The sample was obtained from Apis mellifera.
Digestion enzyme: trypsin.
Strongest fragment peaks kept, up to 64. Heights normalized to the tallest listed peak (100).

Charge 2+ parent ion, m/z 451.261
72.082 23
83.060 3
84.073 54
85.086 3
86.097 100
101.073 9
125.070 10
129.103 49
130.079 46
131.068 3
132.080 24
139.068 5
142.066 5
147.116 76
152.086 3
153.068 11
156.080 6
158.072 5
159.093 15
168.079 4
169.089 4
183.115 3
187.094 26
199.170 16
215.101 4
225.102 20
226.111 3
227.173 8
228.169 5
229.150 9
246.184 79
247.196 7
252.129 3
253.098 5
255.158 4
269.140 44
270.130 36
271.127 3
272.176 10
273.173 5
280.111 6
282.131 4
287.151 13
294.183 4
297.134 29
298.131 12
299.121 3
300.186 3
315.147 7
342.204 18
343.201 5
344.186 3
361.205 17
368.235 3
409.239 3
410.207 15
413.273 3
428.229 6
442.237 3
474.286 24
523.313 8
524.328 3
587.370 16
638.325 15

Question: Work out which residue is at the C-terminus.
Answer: Residue: lysine (K).

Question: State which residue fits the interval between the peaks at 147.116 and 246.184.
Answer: The two peaks differ by 99.068; this matches valine (V), residue mass 99.068.

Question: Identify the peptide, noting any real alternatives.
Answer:
1. QWLIDVK, 0.99

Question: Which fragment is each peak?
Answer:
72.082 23 Imm-V
83.060 3 n/a
84.073 54 n/a
85.086 3 n/a
86.097 100 Imm-L/I
101.073 9 a1+
125.070 10 n/a
129.103 49 y1-H2O+
130.079 46 n/a
131.068 3 n/a
132.080 24 n/a
139.068 5 n/a
142.066 5 n/a
147.116 76 y1+
152.086 3 n/a
153.068 11 n/a
156.080 6 n/a
158.072 5 n/a
159.093 15 Imm-W
168.079 4 n/a
169.089 4 n/a
183.115 3 n/a
187.094 26 n/a
199.170 16 n/a
215.101 4 internal DV
225.102 20 n/a
226.111 3 n/a
227.173 8 internal LI
228.169 5 y2-H2O+
229.150 9 y2-NH3+
246.184 79 y2+
247.196 7 n/a
252.129 3 n/a
253.098 5 n/a
255.158 4 n/a
269.140 44 n/a
270.130 36 n/a
271.127 3 n/a
272.176 10 n/a
273.173 5 n/a
280.111 6 n/a
282.131 4 n/a
287.151 13 a2+
294.183 4 y5++
297.134 29 b2-H2O+
298.131 12 n/a
299.121 3 n/a
300.186 3 n/a
315.147 7 b2+
342.204 18 internal LID
343.201 5 y3-H2O+
344.186 3 y3-NH3+
361.205 17 y3+
368.235 3 n/a
409.239 3 n/a
410.207 15 b3-H2O+
413.273 3 n/a
428.229 6 b3+
442.237 3 n/a
474.286 24 y4+
523.313 8 b4-H2O+
524.328 3 n/a
587.370 16 y5+
638.325 15 b5-H2O+

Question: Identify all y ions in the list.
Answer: y1, y2, y3, y4 and y5.

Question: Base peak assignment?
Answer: The annotation at m/z 86.097 is Imm-L/I, which stands for the immonium ion of leucine or isoleucine.